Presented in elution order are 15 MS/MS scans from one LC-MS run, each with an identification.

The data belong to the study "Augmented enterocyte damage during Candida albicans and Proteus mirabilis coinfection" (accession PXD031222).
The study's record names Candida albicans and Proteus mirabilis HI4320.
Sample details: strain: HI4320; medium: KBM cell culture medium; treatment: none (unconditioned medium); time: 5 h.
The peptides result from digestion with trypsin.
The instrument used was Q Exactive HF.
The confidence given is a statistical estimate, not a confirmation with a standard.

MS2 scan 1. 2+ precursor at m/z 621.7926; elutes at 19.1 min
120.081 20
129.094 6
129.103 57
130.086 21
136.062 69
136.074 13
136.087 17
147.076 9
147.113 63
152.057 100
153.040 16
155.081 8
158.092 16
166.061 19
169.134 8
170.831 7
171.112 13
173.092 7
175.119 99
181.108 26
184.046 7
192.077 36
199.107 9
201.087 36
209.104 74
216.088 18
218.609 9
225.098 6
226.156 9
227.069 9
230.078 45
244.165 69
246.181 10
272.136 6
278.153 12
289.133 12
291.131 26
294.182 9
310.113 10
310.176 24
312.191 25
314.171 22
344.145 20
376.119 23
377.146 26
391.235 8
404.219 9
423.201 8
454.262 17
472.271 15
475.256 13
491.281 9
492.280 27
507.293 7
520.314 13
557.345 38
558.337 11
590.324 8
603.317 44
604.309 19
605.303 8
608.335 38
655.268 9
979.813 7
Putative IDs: {"AHSTEEMNVPK": "90%"}
Precursor mass error: -0.3 ppm
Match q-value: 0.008
Source protein: Ascorbate-specific PTS system EIIC component (PMI1775, B4EZE3)
Protein positions: 204-214
Ion assignments: y1-H2O 129.10, y1-NH3 130.09, y1 147.11, a2 181.11, b2 209.10, y2-H2O 226.16, y2 244.17, b6 655.27

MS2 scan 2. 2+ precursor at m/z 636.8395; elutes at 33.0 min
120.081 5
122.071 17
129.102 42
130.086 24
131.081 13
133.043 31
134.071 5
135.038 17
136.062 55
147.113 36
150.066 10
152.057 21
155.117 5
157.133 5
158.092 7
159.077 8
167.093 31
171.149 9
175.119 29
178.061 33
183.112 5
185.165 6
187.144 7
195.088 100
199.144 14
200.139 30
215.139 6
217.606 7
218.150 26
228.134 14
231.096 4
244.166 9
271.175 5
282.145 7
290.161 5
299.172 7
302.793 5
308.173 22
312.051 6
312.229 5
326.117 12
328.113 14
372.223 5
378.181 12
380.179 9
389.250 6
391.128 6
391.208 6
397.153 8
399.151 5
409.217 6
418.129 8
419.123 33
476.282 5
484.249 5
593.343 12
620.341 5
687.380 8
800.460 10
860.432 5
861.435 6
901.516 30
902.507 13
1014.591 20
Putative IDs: {"GHLTLQM[+15.9949]STLR": "99%"}
Precursor mass error: -0.9 ppm
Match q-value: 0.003
Source protein: Phenylalanine--tRNA ligase alpha subunit (pheS, B4ETL0)
Protein positions: 36-46
Ion assignments: y1-NH3 158.09, a2 167.09, y1 175.12, b2 195.09, y2-NH3 271.18, b3-H2O 290.16, b3 308.17, y3-NH3 372.22, y3 389.25, b4-H2O 391.21, b4 409.22, y4 476.28, y6-CH4SO 687.38, y7-CH4SO 800.46, y8-CH4SO 901.52, y9-CH4SO 1014.59

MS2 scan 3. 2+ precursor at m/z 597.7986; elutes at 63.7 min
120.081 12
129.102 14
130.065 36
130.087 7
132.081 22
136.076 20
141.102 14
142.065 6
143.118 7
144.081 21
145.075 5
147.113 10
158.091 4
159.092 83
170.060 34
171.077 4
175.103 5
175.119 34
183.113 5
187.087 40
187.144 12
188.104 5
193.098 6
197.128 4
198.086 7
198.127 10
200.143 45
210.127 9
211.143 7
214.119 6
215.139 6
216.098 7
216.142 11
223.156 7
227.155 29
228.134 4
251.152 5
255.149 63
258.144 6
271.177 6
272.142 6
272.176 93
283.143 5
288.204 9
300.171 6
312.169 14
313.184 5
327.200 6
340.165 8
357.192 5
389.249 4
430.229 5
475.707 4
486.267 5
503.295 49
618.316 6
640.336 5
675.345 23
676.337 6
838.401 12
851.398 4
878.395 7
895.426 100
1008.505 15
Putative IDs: {"WIGYGDNTLR": "99%"}
Precursor mass error: -0.2 ppm
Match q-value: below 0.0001
Source protein: Gamma-glutamyl phosphate reductase (proA, B4EUV1)
Protein positions: 407-416
Ion assignments: Y immonium 136.08, y1-NH3 158.09, W immonium 159.09, y1 175.12, int. TL-CO 187.14, int. NT-CO 188.10, int. TL-H2O 197.13, int. NT-H2O 198.09, int. TL 215.14, int. NT 216.10, y2-NH3 271.18, a2 272.18, y2 288.20, b2 300.17, b3 357.19, y3 389.25, y4-NH3 486.27, y4 503.30, y5 618.32, y6 675.35, y7 838.40, y8-NH3 878.40, y8 895.43, y9 1008.51

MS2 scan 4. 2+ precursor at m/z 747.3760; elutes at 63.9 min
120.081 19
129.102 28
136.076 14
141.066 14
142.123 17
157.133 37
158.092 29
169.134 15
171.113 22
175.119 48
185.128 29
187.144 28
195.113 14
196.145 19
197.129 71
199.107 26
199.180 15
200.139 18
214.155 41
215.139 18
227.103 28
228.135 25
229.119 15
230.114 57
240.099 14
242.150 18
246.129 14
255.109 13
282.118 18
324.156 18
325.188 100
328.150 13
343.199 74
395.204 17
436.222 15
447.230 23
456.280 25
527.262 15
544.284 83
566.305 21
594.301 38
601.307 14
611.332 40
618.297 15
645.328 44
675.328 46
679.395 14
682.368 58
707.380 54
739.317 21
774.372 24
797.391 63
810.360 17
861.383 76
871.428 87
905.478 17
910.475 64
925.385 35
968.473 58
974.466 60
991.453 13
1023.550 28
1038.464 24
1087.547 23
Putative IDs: {"LTQLLDAGM[+15.9949]NVM[+15.9949]R": "99%"}
Precursor mass error: -0.2 ppm
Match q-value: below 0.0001
Source protein: Pyruvate kinase (pykF, B4EWN5)
Protein positions: 20-32
Ion assignments: y1-NH3 158.09, y1 175.12, a2 187.14, b2-H2O 197.13, b2 215.14, b3-H2O 325.19, b3 343.20, b4 456.28, y6-CH4SO 675.33, y6 739.32, y7 810.36, y8-CH4SO 861.38, y8 925.39, y9-CH4SO 974.47, y9 1038.46
Likely also present: LAQSGHLPTVNLNASTGVSNSHNHGSALPPETPANSR, charge 5, m/z 747.38; its peaks: b2 185.13, y4 447.23, y5 544.28, b6 594.30, y6 645.33, b7 707.38, y7 774.37, y8 871.43, b9 905.48, y9 968.47

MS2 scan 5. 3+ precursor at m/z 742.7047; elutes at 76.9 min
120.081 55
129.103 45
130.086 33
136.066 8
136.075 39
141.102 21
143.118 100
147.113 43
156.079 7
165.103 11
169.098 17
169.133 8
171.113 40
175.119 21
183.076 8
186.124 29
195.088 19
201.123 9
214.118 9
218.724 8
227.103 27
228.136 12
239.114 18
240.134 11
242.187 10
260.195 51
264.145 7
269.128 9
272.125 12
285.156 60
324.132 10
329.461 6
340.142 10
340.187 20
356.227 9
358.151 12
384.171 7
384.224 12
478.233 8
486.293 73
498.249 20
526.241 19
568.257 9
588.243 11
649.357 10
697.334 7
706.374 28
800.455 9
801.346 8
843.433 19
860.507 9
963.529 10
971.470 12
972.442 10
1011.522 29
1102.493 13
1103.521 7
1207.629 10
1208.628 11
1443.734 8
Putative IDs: {"GINVYTHGEMLPAHGYPELK": "99%"}
Precursor mass error: -0.7 ppm
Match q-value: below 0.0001
Source protein: Hydroxylamine reductase (hcp, B4F1C2)
Protein positions: 265-284
Ion assignments: y1-H2O 129.10, y1-NH3 130.09, Y immonium 136.08, int. PA-CO 141.10, a2 143.12, y1 147.11, int. PA 169.10, b2 171.11, int. NV-CO 186.12, int. HG 195.09, int. NV 214.12, int. PE 227.10, int. IN 228.14, int. TH 239.11, y2-H2O 242.19, y2 260.20, b3 285.16, int. HGE 324.13, int. PEL 340.19, a4 356.23, int. HGY 358.15, b4 384.22, int. NVYT 478.23, y4 486.29, int. PAHGY 526.24, y5 649.36, y6 706.37, y7 843.43, b9 971.47, y9 1011.52, b10 1102.49

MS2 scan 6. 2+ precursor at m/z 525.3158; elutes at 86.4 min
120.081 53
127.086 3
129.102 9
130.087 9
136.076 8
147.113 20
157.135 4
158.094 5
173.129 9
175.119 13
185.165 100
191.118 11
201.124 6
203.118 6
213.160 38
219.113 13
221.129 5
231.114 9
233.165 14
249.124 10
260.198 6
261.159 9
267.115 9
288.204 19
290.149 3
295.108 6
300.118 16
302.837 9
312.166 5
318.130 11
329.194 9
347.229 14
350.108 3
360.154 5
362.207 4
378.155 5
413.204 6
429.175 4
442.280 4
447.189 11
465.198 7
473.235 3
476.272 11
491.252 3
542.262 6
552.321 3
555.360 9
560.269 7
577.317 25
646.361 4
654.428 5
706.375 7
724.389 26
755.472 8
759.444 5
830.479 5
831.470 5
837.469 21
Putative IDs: {"LVIFTESIK": "99%"}
Precursor mass error: +0.2 ppm
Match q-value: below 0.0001
Source protein: Plasmid ATP-dependent helicase (PMI2480, B4EWU7)
Protein positions: 477-485
Ion assignments: F immonium 120.08, y1-H2O 129.10, y1-NH3 130.09, y1 147.11, int. SI-CO 173.13, a2 185.17, int. SI 201.12, b2 213.16, int. FT-CO 221.13, int. FT-H2O 231.11, int. IF-CO 233.17, int. FT 249.12, y2 260.20, int. IF 261.16, int. TES-H2O 300.12, int. TES 318.13, y3 347.23, int. IFT 362.21, int. FTES 465.20, y4 476.27, int. IFTE 491.25, y5 577.32, y6-H2O 706.38, y6 724.39, y7 837.47

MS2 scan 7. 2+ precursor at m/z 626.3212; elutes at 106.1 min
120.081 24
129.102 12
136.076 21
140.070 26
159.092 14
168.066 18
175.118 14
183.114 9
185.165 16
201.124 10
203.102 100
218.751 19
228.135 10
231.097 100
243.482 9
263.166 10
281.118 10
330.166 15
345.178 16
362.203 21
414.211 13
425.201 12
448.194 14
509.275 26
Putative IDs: {"TEVLNWFNTK": "90%"}
Precursor mass error: -1.3 ppm
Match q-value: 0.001
Source protein: Type VI secretion system ImpA family N-terminal domain-containing protein (PMI0735, B4ET47)
Protein positions: 108-117
Ion assignments: F immonium 120.08, y1-H2O 129.10, W immonium 159.09, a2 203.10, int. LN 228.14, b2 231.10, b3 330.17, y3-NH3 345.18, y3 362.20, int. LNW 414.21, y4 509.28

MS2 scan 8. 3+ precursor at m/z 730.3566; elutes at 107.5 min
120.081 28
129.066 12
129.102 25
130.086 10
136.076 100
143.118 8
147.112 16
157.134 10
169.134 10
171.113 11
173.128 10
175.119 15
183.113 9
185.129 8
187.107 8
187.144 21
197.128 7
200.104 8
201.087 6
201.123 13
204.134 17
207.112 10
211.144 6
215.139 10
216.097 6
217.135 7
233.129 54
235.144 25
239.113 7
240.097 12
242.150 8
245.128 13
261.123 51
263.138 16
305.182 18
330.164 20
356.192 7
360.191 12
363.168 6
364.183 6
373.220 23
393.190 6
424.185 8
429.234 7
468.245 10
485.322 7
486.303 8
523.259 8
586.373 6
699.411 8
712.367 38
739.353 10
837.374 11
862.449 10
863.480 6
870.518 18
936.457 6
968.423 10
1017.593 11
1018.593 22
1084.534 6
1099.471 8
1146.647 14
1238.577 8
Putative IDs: {"YPYVTLDVSSQSHPFYTGK": "99%"}
Precursor mass error: +0.1 ppm
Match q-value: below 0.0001
Source protein: Large ribosomal subunit protein bL31B (rpmE2, B4F280)
Protein positions: 42-60
Ion assignments: F immonium 120.08, y1-H2O 129.10, y1-NH3 130.09, Y immonium 136.08, y1 147.11, int. VT-CO 173.13, int. VT-H2O 183.11, y2-NH3 187.11, int. TL-CO 187.14, int. TL-H2O 197.13, int. VT 201.12, y2 204.13, int. TL 215.14, int. SQ 216.10, int. PF-CO 217.14, a2 233.13, int. YV-CO 235.14, int. PF 245.13, b2 261.12, int. YV 263.14, y3 305.18, int. TLD 330.16, int. PYV 360.19, b3 424.19, int. VTLD 429.23, y4 468.25, b4 523.26, y6 712.37, b13 2+ 739.35, y8 936.46, y11 1238.58
Likely also present: SFQMMTDLDSMR, charge 2, m/z 731.31; its peaks: y1 175.12, b3 363.17, y3 393.19, y7 837.37, y8 968.42

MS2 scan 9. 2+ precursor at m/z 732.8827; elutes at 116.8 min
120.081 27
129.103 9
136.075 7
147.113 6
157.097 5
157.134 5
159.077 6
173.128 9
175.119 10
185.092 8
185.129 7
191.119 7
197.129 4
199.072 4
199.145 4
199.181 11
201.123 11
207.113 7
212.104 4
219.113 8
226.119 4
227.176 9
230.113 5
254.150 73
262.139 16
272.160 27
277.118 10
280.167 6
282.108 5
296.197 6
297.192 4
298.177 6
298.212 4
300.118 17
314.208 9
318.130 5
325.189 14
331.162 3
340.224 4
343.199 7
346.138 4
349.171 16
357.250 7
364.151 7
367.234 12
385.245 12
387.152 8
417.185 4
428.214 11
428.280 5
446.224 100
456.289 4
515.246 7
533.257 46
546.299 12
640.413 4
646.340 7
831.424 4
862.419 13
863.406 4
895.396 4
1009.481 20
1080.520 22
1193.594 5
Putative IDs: {"ASLLAFESLSPSDK": "99%"}
Precursor mass error: +0.0 ppm
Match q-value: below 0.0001
Source protein: Plasmid stability/partitioning protein (PMIP35, B1VJ76)
Protein positions: 70-83
Ion assignments: F immonium 120.08, y1-H2O 129.10, y1 147.11, int. SP-CO 157.10, int. LA-CO 157.13, b2 159.08, int. SL-CO 173.13, int. SP 185.09, int. LA 185.13, int. AF-CO 191.12, int. LL-CO 199.18, int. SL 201.12, int. AF 219.11, int. LL 227.18, b3-H2O 254.15, y2 262.14, b3 272.16, int. FE 277.12, int. LSP-H2O 280.17, int. PSD-H2O 282.11, int. SLL-H2O 296.20, int. LSP 298.18, int. LLA 298.21, int. PSD 300.12, int. SLL 314.21, y3-H2O 331.16, int. FES-H2O 346.14, y3 349.17, a4 357.25, int. FES 364.15, b4-H2O 367.23, b4 385.25, int. SPSD 387.15, y4-H2O 428.21, y4 446.22, y5-H2O 515.25, y5 533.26, y6 646.34, y8 862.42, y9 1009.48, y10 1080.52, y11 1193.59

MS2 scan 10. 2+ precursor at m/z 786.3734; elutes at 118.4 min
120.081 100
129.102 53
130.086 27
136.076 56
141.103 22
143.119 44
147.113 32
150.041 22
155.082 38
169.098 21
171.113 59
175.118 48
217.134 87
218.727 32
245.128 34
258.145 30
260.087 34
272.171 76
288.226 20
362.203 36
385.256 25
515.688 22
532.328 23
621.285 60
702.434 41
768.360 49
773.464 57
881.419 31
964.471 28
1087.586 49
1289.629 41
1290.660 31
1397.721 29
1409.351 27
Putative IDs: {"LGPFEM[+15.9949]IFSGDSQK": "90%"}
Precursor mass error: -1.0 ppm
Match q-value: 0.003
Source protein: Glutamate decarboxylase (gadB, B4EWN7)
Protein positions: 355-368
Ion assignments: F immonium 120.08, y1-H2O 129.10, y1-NH3 130.09, a2 143.12, y1 147.11, b2 171.11, y2-NH3 258.15, int. SGD 260.09, y3 362.20, y6 621.29, y7 768.36, y9-CH4SO 964.47
Likely also present: VALSDGQEAGLFLPR, charge 2, m/z 786.92; its peaks: y1 175.12, y2 272.17, y3 385.26, y4 532.33, y6 702.43, y7 773.46, y10 1087.59

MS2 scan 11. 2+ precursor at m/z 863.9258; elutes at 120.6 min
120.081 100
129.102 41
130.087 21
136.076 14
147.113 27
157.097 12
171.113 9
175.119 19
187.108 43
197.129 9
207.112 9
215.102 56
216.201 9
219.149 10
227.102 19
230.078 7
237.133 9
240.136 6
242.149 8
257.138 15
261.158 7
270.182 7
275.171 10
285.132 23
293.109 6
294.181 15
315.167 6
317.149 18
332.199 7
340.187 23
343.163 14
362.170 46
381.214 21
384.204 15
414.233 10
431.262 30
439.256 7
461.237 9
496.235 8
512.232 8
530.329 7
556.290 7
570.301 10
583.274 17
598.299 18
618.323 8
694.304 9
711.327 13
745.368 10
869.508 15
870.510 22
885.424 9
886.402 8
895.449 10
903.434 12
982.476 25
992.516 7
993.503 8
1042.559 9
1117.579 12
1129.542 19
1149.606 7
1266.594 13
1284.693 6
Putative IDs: {"DVFVHFSAIQSDSFK": "99%"}
Precursor mass error: +0.5 ppm
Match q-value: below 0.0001
Source protein: Cold shock protein (cspB, B4ET76)
Protein positions: 29-43
Ion assignments: F immonium 120.08, y1-H2O 129.10, y1-NH3 130.09, y1 147.11, a2 187.11, b2 215.10, int. VH 237.13, int. IQ 242.15, int. HF-CO 257.14, int. HF 285.13, y2 294.18, b3 362.17, y3 381.21, int. FVH 384.20, b4 461.24, y4 496.24, a5 570.30, y5 583.27, b5 598.30, y6-NH3 694.30, y6 711.33, b6 745.37, b8-H2O 885.42, y8 895.45, b8 903.43, y9 982.48, y10 1129.54, y11 1266.59
Likely also present: GDLGVEIGDPELVGVQK, charge 2, m/z 862.96; its peaks: y2 275.17, b4 343.16, y4 431.26, y5 530.33, y8 869.51

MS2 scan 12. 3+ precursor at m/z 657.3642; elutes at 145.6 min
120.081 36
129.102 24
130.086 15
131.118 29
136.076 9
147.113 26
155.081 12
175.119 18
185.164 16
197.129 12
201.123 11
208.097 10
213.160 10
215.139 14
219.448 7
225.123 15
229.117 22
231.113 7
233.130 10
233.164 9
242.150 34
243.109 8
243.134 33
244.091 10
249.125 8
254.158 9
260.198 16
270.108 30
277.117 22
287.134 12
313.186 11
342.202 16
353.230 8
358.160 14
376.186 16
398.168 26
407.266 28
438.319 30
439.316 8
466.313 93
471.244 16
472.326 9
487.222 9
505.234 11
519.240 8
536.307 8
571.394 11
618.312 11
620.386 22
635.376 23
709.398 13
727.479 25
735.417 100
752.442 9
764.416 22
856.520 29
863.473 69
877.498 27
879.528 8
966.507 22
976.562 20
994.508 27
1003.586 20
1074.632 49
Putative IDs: {"RPVLPGDQMVLEVEFIK": "99%"}
Precursor mass error: +0.1 ppm
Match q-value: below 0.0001
Source protein: 3-hydroxyacyl-[acyl-carrier-protein] dehydratase FabZ (fabZ, B4F259)
Protein positions: 102-118
Ion assignments: F immonium 120.08, y1-H2O 129.10, y1-NH3 130.09, y1 147.11, int. PG 155.08, int. VL-CO 185.16, int. PV 197.13, int. EV-CO 201.12, int. VL 213.16, int. LE-CO 215.14, int. LE-H2O 225.12, int. EV 229.12, int. LE 243.13, int. DQ 244.09, int. EF-CO 249.13, b2 254.16, y2 260.20, int. PGD 270.11, int. EF 277.12, int. VLE 342.20, b3 353.23, int. EVE 358.16, int. VEF 376.19, int. PGDQ 398.17, y3 407.27, a4 438.32, b4 466.31, int. LEVE 471.24, y4 536.31, b6 620.39, y5 635.38, b7 735.42, y6 764.42, b8 863.47, y7 877.50, y8 976.56, b9 994.51

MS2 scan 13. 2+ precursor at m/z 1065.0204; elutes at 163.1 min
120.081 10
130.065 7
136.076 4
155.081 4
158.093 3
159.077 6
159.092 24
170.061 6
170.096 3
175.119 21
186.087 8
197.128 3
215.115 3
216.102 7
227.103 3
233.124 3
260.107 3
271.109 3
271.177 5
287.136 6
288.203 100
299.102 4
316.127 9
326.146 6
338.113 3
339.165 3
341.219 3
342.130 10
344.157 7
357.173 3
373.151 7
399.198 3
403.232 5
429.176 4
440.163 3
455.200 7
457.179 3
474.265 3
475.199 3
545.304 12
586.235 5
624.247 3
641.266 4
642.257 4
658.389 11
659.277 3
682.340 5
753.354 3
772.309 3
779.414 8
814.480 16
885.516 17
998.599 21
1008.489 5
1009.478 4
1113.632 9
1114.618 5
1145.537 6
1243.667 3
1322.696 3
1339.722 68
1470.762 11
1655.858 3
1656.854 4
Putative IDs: {"WEGTGQMPEDIAGVIAADLR": "99%"}
Precursor mass error: +0.2 ppm
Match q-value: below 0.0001
Source protein: Tol-Pal system protein TolB (tolB, B4ESS4)
Protein positions: 46-65
Ion assignments: y1-NH3 158.09, int. GT 159.08, W immonium 159.09, y1 175.12, int. GQ 186.09, int. PE 227.10, int. QM 260.11, y2-NH3 271.18, int. TGQ 287.14, y2 288.20, b2 316.13, int. IAGV 341.22, int. PED 342.13, int. GTGQ 344.16, b3 373.15, y3 403.23, y4 474.27, y5 545.30, b6-H2O 641.27, b6-NH3 642.26, y6 658.39, b6 659.28, b7-H2O 772.31, y8 814.48, y9 885.52, y10 998.60, y11 1113.63, y13-NH3 1322.70, y13 1339.72, y14 1470.76, y16 1655.86, y16 isotope 1656.85

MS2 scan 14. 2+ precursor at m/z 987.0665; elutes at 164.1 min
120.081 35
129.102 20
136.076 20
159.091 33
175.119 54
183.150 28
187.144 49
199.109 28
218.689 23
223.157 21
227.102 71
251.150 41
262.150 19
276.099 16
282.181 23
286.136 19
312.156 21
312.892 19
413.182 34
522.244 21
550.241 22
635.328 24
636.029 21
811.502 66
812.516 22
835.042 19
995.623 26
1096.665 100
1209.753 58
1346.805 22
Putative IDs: {"TLPEWHLTAIPLALLER": "90%"}
Precursor mass error: +2.0 ppm
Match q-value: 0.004
Source protein: Tellurite resistance protein (PMI2116, B4F1C6)
Protein positions: 8-24
Ion assignments: W immonium 159.09, y1 175.12, a2 187.14, int. PE-CO 199.11, int. HL-CO 223.16, int. PE 227.10, int. HL 251.15, int. AIP 282.18, int. PEW 413.18, int. PEWH 550.24, y7 811.50, y9 995.62, y10 1096.67, y11 1209.75, y12 1346.81

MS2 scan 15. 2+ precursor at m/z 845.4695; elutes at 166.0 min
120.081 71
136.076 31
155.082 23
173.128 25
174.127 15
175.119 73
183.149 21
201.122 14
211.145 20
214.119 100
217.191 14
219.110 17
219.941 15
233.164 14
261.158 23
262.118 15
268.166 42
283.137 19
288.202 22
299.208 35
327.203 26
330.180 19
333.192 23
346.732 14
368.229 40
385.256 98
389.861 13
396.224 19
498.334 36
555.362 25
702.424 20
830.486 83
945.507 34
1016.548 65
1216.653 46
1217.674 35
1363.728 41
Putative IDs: {"GGVIFSIADQFGIPIR": "99%"}
Precursor mass error: -0.3 ppm
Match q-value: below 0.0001
Source protein: Signal recognition particle receptor FtsY (ftsY, B4EX04)
Protein positions: 569-584
Ion assignments: F immonium 120.08, int. SI-CO 173.13, y1 175.12, int. IP-CO 183.15, int. SI 201.12, int. IP 211.15, b3 214.12, int. IF-CO 233.16, int. IF 261.16, int. GIP 268.17, y2 288.20, a4 299.21, b4 327.20, y3-NH3 368.23, y3 385.26, y4 498.33, y5 555.36, y6 702.42, y7 830.49, y8 945.51, y9 1016.55, y11 1216.65, y12 1363.73